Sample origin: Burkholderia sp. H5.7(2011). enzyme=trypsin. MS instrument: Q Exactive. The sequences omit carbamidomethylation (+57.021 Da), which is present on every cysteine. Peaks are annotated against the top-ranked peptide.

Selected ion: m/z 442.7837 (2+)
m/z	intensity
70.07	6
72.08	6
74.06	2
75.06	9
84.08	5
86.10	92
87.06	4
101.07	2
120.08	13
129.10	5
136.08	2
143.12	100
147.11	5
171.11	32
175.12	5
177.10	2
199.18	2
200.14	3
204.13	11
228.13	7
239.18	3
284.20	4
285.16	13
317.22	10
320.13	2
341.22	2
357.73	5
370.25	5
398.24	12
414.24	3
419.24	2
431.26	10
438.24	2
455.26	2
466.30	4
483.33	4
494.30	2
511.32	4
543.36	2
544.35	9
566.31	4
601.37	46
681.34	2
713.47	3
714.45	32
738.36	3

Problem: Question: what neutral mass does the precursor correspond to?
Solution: With 1.00728 as the proton mass, (m/z − 1.00728) × 2 = 883.553 Da.

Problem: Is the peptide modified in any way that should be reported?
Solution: Negative.

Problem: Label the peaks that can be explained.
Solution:
y_1 +K	147.11
y_2 +G	204.13
y_3 +I	317.22
y_4 +N	431.26
y_5 +L	544.35
y_6 +G	601.37
y_7 +L	714.45
y_7^2	357.73
b_2 +GI	171.11
b_3 +L	284.20
b_4 +G	341.22
y_1-18	129.10
y_4-17	414.24
a_2	143.12
int. LN-28	200.14
int. LN	228.13
int. GLN	285.16
int. LGLN	398.24
immonium K-17	84.08
immonium L/I	86.10
immonium N	87.06

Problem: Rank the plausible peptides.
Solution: GILGLNIGK
ID confidence: firm

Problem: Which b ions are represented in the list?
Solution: b2, b3 and b4.